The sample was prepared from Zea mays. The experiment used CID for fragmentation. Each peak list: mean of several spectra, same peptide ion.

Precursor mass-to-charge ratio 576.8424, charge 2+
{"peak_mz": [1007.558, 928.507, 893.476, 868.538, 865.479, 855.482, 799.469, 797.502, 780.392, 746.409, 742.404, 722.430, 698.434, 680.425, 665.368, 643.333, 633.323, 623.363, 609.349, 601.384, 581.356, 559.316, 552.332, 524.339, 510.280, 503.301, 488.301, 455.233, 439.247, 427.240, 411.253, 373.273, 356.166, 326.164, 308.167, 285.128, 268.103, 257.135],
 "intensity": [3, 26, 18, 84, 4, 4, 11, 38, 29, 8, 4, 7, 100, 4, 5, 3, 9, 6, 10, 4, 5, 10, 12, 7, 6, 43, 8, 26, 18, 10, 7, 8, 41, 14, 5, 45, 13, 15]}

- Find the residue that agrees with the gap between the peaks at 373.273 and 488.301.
  The peaks are 115.028 apart, matching aspartate (D) with residue mass 115.027.

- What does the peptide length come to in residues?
  Peptide length = 10 residues.

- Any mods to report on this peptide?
  None to report.

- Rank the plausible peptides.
  FHAVPLDLLK (prob. 0.99)

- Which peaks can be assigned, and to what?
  [(257.135, "a2"), (285.128, "b2"), (308.167, "HAV internal"), (326.164, "PLD internal"), (356.166, "b3"), (373.273, "y3"), (427.240, "a4"), (439.247, "PLDL internal"), (455.233, "b4"), (488.301, "y4"), (503.301, "y9++"), (552.332, "PLDLL internal"), (601.384, "y5"), (665.368, "b6"), (680.425, "y6-H2O"), (698.434, "y6"), (780.392, "b7"), (797.502, "y7"), (865.479, "a8"), (868.538, "y8"), (893.476, "b8")]

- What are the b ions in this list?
  b2, b3, b4, b6, b7 and b8.

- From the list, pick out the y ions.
  y3, y4, y5, y6, y7, y8 and y9.

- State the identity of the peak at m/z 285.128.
  m/z 285.128 is assigned as b2, that is, the first 2 residues (FH), charge 1+.